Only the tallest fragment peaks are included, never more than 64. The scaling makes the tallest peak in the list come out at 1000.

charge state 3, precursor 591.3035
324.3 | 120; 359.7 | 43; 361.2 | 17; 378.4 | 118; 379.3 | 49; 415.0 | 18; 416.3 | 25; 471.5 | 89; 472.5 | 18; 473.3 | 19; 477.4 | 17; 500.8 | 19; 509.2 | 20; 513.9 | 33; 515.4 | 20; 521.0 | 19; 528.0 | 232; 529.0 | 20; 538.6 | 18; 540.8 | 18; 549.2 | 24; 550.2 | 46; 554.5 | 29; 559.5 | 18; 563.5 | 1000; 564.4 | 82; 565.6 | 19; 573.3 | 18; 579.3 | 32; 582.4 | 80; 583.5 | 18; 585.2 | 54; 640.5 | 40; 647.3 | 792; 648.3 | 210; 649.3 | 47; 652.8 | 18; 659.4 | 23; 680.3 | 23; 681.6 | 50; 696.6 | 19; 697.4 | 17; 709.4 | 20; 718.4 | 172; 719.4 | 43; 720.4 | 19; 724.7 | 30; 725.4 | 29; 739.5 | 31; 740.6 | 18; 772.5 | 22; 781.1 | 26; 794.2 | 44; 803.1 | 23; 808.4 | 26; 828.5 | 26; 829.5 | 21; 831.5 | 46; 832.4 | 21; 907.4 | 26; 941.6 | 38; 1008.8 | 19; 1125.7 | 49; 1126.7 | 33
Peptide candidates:
* MARPGDTVLLAPGC[+57.0215]ASR: very likely, 90%
Chemical formula: C73H126N24O23S2; Bonds covered: 6 of 16; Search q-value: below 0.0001; Protein: UDP-N-acetylmuramoylalanine--D-glutamate ligase (murD, A0A9X5LUX9); Organism: Cutibacterium granulosum; Order taken from the database: M1-V8, C14-R17
What each peak is:
324.3 | 120 "y6(2+)"; 359.7 | 43 "y7(2+)"; 361.2 | 17 "?"; 378.4 | 118 "?"; 379.3 | 49 "?"; 415.0 | 18 "?"; 416.3 | 25 "y8(2+)"; 471.5 | 89 "b9(2+)"; 472.5 | 18 "?"; 473.3 | 19 "?"; 477.4 | 17 "?"; 500.8 | 19 "?"; 509.2 | 20 "?"; 513.9 | 33 "?"; 515.4 | 20 "?"; 521.0 | 19 "?"; 528.0 | 232 "b10(2+)"; 529.0 | 20 "?"; 538.6 | 18 "?"; 540.8 | 18 "?"; 549.2 | 24 "?"; 550.2 | 46 "y5"; 554.5 | 29 "?"; 559.5 | 18 "?"; 563.5 | 1000 "b11(2+)"; 564.4 | 82 "?"; 565.6 | 19 "?"; 573.3 | 18 "?"; 579.3 | 32 "?"; 582.4 | 80 "?"; 583.5 | 18 "?"; 585.2 | 54 "?"; 640.5 | 40 "b13(2+)"; 647.3 | 792 "y6"; 648.3 | 210 "y6 isotope"; 649.3 | 47 "?"; 652.8 | 18 "?"; 659.4 | 23 "?"; 680.3 | 23 "?"; 681.6 | 50 "?"; 696.6 | 19 "?"; 697.4 | 17 "?"; 709.4 | 20 "?"; 718.4 | 172 "y7"; 719.4 | 43 "y7 isotope"; 720.4 | 19 "?"; 724.7 | 30 "?"; 725.4 | 29 "?"; 739.5 | 31 "?"; 740.6 | 18 "?"; 772.5 | 22 "?"; 781.1 | 26 "?"; 794.2 | 44 "?"; 803.1 | 23 "?"; 808.4 | 26 "?"; 828.5 | 26 "b8"; 829.5 | 21 "?"; 831.5 | 46 "y8"; 832.4 | 21 "y8 isotope"; 907.4 | 26 "?"; 941.6 | 38 "b9"; 1008.8 | 19 "?"; 1125.7 | 49 "b11"; 1126.7 | 33 "b11 isotope"

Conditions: Organism(s): Cutibacterium granulosum DSM 20700. The digesting enzyme was trypsin. The instrument was Orbitrap Fusion Lumos, and the fragmentation method was CID. Fragments were measured at unit resolution, so match them within 0.5 m/z.